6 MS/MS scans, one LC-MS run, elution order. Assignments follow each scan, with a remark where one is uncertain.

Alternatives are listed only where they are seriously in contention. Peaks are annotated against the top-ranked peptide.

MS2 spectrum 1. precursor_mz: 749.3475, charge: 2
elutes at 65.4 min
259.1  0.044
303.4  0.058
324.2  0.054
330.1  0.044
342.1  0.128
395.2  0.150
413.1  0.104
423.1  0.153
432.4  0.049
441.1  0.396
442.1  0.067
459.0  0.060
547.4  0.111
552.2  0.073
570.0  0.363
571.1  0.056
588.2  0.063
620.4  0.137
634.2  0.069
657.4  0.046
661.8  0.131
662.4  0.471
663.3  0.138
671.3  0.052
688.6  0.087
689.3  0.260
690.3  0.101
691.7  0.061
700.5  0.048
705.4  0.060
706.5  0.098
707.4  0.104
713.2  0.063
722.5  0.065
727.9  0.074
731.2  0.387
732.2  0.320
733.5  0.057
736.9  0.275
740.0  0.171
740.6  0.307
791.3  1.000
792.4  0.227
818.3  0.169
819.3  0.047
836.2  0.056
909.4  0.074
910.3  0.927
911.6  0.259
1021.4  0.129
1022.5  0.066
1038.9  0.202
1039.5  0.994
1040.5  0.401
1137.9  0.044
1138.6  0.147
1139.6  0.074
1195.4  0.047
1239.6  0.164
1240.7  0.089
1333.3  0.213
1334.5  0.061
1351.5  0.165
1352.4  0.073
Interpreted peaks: 259.1 = b2+; 342.1 = b3-H2O+; 441.1 = b4-H2O+; 442.1 = b4-H2O+ isotope; 570.0 = y10++; 588.2 = b5+; 620.4 = y11++; 740.6 = precursor-H2O++; 910.3 = y8+; 1021.4 = y9-H2O+; 1039.5 = y9+; 1040.5 = y9+ isotope; 1138.6 = y10+; 1139.6 = y10+ isotope; 1239.6 = y11+; 1240.7 = y11+ isotope; 1351.5 = y12-NH3+; 1352.4 = y12-NH3+ isotope
Candidate: EETVELEDDEGVK(+6)
Confidence: tentative, 60%
Measured neutral mass: 1496.680 Da

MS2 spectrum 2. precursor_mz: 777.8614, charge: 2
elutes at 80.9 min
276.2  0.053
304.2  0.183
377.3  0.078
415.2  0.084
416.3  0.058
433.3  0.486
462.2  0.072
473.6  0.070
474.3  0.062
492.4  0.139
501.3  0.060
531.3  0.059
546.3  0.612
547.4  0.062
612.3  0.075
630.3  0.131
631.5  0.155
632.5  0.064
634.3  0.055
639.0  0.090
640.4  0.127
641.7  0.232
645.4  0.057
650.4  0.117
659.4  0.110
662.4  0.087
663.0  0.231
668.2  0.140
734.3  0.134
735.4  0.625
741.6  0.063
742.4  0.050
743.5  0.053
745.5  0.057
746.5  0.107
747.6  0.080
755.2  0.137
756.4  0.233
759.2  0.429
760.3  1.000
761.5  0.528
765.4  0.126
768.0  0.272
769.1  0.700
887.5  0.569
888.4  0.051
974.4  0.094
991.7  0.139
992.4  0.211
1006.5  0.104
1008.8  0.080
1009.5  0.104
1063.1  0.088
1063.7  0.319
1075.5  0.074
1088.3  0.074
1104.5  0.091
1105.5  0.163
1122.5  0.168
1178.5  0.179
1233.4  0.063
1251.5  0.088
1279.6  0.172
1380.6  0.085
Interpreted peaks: 276.2 = b2+; 377.3 = b3+; 474.3 = b4-H2O+; 492.4 = b4+; 531.3 = b5-H2O+; 631.5 = y11-H2O++; 634.3 = a6+; 640.4 = y11++; 662.4 = b6+; 759.2 = b7-NH3+; 769.1 = precursor-H2O++; 1006.5 = y8+; 1063.7 = y9+; 1178.5 = y10+; 1279.6 = y11+
Candidate: C(cam)DTDGLNNIIEER(+6)
Confidence: speculative, 30%
Measured neutral mass: 1553.708 Da

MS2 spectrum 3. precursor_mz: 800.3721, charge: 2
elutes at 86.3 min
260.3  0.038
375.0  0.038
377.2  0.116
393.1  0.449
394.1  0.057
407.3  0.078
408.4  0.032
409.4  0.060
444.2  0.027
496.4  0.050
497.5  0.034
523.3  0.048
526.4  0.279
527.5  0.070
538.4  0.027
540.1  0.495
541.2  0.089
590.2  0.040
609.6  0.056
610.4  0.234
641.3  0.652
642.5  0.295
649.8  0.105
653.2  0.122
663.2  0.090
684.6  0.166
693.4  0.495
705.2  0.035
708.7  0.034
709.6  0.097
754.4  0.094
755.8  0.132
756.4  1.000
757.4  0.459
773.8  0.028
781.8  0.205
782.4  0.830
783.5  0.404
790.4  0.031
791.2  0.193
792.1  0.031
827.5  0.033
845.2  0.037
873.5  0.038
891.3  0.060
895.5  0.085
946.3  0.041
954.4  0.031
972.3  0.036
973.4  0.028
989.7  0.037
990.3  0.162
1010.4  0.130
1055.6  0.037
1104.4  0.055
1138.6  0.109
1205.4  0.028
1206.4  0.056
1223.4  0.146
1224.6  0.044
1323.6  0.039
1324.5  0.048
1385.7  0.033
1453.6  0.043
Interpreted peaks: 444.2 = b4-H2O+; 496.4 = y4+; 590.2 = b5+; 610.4 = y5+; 649.8 = y10++; 684.6 = y11-H2O++; 693.4 = y11++; 705.2 = b6+; 709.6 = y6+; 791.2 = precursor-H2O++; 873.5 = b7-H2O+; 891.3 = b7+; 895.5 = y7+; 972.3 = b8-H2O+; 990.3 = b8+; 1010.4 = y8+; 1104.4 = b9+; 1138.6 = y9+; 1385.7 = y11+
Candidate: DVSC(cam)QDWVNLTEK(+6)
Confidence: firm, 99%
Measured neutral mass: 1598.730 Da

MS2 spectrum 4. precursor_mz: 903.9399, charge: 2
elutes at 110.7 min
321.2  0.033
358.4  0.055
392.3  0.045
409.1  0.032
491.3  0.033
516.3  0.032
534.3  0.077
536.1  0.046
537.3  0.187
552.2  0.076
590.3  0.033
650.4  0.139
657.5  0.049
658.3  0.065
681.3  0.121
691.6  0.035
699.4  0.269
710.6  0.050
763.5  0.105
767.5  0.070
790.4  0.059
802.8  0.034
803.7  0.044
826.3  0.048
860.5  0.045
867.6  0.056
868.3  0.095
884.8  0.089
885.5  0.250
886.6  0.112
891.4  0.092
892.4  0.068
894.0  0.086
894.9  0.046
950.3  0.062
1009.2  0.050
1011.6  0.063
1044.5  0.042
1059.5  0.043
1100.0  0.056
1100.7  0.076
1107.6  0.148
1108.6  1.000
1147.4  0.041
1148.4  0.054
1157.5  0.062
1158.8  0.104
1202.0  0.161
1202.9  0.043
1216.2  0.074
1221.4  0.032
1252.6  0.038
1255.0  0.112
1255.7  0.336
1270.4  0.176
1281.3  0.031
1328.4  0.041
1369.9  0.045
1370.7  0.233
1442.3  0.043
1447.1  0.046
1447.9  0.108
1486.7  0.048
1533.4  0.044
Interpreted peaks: 409.1 = a4+; 534.3 = b5-H2O+; 552.2 = b5+; 681.3 = b6-H2O+; 699.4 = b6+; 767.5 = y13++; 860.5 = y15++; 891.4 = b8-H2O+; 1011.6 = y9+; 1108.6 = y10+; 1255.7 = y11+; 1370.7 = y12+
Candidate: SDAYDFPLEIISESSK(+6)
Confidence: good, 90%
Measured neutral mass: 1805.865 Da

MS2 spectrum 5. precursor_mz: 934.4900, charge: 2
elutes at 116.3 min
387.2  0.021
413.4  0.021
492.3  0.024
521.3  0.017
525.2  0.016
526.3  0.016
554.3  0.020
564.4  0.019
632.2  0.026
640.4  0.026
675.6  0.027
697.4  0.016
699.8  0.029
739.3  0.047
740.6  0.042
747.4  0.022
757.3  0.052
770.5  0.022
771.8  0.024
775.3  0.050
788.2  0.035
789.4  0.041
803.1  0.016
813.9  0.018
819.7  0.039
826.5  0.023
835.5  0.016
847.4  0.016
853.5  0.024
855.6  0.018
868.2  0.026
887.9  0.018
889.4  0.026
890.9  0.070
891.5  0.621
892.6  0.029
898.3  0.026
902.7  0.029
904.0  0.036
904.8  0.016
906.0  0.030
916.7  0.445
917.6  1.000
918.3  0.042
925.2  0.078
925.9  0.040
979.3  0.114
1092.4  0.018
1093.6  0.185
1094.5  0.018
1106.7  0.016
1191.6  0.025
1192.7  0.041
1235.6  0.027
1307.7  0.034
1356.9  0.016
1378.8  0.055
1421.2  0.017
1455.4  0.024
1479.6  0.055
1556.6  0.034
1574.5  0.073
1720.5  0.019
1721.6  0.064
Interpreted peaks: 413.4 = y3+; 640.4 = y5+; 740.6 = y13++; 747.4 = a8+; 757.3 = b8-H2O+; 775.3 = b8+; 889.4 = b9+; 979.3 = y8+; 1093.6 = y9+; 1094.5 = y9+ isotope; 1192.7 = y10+; 1307.7 = y11+; 1378.8 = y12+
Candidate: DSSVTADVNPIENILFK(+6)
Confidence: firm, 99%
Measured neutral mass: 1866.965 Da

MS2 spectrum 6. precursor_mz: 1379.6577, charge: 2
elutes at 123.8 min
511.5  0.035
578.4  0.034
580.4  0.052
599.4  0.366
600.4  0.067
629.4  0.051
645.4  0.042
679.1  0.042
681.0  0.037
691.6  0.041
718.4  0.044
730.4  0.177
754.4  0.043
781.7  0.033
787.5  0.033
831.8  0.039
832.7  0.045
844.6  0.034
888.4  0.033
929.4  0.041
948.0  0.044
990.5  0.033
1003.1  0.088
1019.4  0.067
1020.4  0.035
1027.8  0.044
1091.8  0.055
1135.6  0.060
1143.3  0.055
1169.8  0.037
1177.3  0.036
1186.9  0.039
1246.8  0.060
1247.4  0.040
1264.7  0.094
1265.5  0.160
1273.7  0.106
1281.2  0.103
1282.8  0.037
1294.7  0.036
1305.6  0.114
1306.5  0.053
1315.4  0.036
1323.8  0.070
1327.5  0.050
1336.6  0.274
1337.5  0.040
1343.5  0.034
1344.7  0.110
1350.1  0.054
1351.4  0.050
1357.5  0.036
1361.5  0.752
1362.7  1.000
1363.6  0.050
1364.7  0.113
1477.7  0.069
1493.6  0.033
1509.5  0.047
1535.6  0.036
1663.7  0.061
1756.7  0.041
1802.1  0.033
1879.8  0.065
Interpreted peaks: 645.4 = b6+; 718.4 = y6-H2O+; 730.4 = y13-H2O++; 1135.6 = y10+; 1265.5 = y22++; 1281.2 = b11+; 1364.7 = y12+; 1477.7 = y13+; 1509.5 = b13+; 1663.7 = y14+; 1879.8 = y16+
Candidate: DIPATFFSSEWIDNDNGLMPVEVR(+6)
Confidence: fair, 75%
Measured neutral mass: 2757.301 Da

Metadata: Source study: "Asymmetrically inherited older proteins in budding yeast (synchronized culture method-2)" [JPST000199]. The specimen is from Saccharomyces cerevisiae. Protease: trypsin. Analysis was carried out on LTQ Orbitrap. Expect fragment mass errors of up to 0.5 m/z.